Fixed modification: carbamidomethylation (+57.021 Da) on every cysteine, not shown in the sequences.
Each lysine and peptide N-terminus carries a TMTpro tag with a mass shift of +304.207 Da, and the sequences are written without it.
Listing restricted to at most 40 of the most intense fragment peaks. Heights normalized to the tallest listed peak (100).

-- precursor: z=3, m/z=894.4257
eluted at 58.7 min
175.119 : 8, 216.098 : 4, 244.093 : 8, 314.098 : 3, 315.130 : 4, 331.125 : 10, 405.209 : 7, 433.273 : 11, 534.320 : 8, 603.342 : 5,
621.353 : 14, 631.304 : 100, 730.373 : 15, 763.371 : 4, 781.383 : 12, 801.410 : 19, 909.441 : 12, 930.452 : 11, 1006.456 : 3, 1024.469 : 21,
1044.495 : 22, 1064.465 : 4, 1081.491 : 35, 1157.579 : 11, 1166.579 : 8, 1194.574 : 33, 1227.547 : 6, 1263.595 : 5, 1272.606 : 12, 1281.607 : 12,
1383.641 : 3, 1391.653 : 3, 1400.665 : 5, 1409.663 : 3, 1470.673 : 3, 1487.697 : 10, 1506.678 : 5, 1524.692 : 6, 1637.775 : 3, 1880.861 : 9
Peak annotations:
m/z 175.119: y1 +R
m/z 405.209: y3 +TE
m/z 631.304: y5 +PE
m/z 730.373: y6 +V
m/z 801.410: y7 +A
m/z 930.452: y8 +E
m/z 1044.495: y9 +N
m/z 1157.579: y10 +L
m/z 1272.606: y11 +D
m/z 1400.665: y12 +Q
m/z 1487.697: y13 +S
m/z 433.273: b1 +Q
m/z 534.320: b2 +T
m/z 621.353: b3 +S
m/z 781.383: b4 +C
m/z 909.441: b5 +Q
m/z 1024.469: b6 +D
m/z 1081.491: b7 +G
m/z 1194.574: b8 +L
m/z 1281.607: b9 +S
m/z 1409.663: b10 +Q
m/z 1524.692: b11 +D
m/z 1637.775: b12 +L
m/z 1880.861: b14 +NE
m/z 1383.641: y12-NH3
m/z 1470.673: y13-NH3
m/z 603.342: b3-H2O
m/z 763.371: b4-H2O
m/z 1006.456: b6-H2O
m/z 1064.465: b7-NH3
m/z 1263.595: b9-H2O
m/z 1391.653: b10-H2O
m/z 1506.678: b11-H2O
m/z 1166.579: a8
m/z 216.098: internal SQ
m/z 244.093: internal QD
m/z 315.130: internal NEA
m/z 331.125: internal SQD
Likeliest peptide: QTSCQDGLSQDLNEAVPETER
Confidence: firm, 99%
Chemical formula: C102[13C]7H178N30[15N]2O44S; Precursor error: -0.7 ppm; Share of listed intensity explained: 98%; Backbone bonds with an ion: 18 of 20; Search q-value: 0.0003; Species: Rattus norvegicus; Neutral mass: 2680.255 Da; Stretches of unproven order: P17-E18, T19-E20

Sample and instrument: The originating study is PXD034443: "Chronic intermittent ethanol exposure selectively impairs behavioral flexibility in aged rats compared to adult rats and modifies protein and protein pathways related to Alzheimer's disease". The sample was prepared from Rattus norvegicus. Recorded for this sample: material: hippocampus; time: aged (70 weeks old at start); tmt mix: ethanol gavage and water gavage rats; fraction: 2. enzyme=trypsin. The spectra were recorded on Q Exactive HF.